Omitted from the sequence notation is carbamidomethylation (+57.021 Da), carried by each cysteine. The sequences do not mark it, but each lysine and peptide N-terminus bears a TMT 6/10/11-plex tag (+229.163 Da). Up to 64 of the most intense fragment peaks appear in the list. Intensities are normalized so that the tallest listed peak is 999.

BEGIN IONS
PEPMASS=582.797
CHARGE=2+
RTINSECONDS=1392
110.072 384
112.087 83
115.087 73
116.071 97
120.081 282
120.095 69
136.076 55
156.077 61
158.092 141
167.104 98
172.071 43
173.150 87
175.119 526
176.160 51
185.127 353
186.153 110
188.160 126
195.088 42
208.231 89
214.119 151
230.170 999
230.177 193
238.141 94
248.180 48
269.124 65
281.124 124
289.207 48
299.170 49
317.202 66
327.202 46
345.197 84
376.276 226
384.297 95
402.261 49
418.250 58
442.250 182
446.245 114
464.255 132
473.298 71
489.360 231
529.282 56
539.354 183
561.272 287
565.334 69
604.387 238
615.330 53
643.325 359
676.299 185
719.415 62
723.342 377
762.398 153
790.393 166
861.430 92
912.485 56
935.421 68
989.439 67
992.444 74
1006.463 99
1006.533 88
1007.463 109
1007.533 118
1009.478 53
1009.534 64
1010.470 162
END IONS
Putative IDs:
#1 PDSNFAER (firm)
Formula: C47[13C]4H78N13[15N]O17
Theoretical neutral mass: 1163.5774 Da
Matched intensity: 38%
Bonds covered: 6 of 7
Protein match: 2-hydroxyacyl-CoA lyase 1 (HACL1, Q9UJ83)
Location: 2-9
Organism: Homo sapiens
Ions assigned: y1 (175.12), y6 (723.34), b2 (442.25), b3 (529.28), b4 (643.33), b5 (790.39), b6 (861.43), y1-NH3 (158.09), a4 (615.33), a5 (762.40), imm(R-NH3) (112.09), imm(F) (120.08), tag ion (230.17)

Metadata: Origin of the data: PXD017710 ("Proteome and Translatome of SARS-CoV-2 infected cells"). The sample comes from Homo sapiens. Sample conditions: run type: fraction series; material: cells; fraction: 1. The peptides come from proteins digested with trypsin. Spectra from Q Exactive HF, fragmentation method HCD.